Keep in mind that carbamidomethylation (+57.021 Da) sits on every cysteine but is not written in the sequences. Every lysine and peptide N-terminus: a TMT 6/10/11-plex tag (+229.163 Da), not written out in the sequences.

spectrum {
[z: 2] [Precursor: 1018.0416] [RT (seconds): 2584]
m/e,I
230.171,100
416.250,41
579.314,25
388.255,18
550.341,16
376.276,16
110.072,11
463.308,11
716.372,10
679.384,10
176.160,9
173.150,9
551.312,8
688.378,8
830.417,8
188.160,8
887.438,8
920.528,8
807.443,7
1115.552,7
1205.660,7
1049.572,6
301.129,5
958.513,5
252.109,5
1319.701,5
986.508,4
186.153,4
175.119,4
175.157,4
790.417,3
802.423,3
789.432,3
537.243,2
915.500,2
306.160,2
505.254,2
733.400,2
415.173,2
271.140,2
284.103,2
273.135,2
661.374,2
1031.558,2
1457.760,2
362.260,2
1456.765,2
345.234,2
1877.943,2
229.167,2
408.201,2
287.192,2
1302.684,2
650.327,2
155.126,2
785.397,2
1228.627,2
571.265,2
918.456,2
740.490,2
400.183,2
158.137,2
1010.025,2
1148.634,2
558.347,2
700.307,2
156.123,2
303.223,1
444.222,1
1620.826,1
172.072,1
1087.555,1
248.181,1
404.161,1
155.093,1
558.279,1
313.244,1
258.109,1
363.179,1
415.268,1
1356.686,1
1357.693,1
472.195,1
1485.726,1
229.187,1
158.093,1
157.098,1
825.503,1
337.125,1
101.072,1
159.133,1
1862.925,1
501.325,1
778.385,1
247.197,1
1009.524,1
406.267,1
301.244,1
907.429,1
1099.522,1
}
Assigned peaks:
ion	m/z
imm Q	101.072
imm H	110.072
int. GV	157.098
int. NG	172.072
intact tag	230.171
int. HN	252.109
int. QE	258.109
int. NGV	271.140
int. YH-CO	273.135
int. YH	301.129
y1	376.276
a1	388.255
int. NGVE	400.183
int. HNGV	408.201
int. YHN	415.173
b1	416.250
y2	463.308
int. YHNG	472.195
y3	550.341
b7²⁺	558.279
b2	579.314
y4-H2O	661.374
y4	679.384
a3	688.378
b3	716.372
y5-H2O	789.432
y5-NH3	790.417
a4	802.423
y5	807.443
b4	830.417
b5	887.438
y6	920.528
a6	958.513
b6	986.508
precursor-NH3²⁺	1009.524
precursor-NH3²⁺ isotope	1010.025
y7-H2O	1031.558
y7	1049.572
a7	1087.555
b7	1115.552
y8	1148.634
y9	1205.660
b8	1228.627
y10-NH3	1302.684
y10	1319.701
b9	1356.686
b9 isotope	1357.693
y11	1456.765
y11 isotope	1457.760
b10	1485.726
Candidate: WYHNGVELQESSK, high
PTMs: only the fixed ones; Calculated monoisotopic mass: 2034.0576 Da; Mass error: +5.4 ppm; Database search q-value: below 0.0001; Protein match: Titin (Ttn, A2ASS6); Position in protein: 34196-34208; Measured neutral mass: 2034.069 Da

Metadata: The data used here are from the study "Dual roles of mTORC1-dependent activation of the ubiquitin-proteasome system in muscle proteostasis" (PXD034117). This sample is of Mus musculus origin. Sample details: material: skeletal muscle. Peptides were produced with trypsin as the protease. Acquired on Q Exactive HF.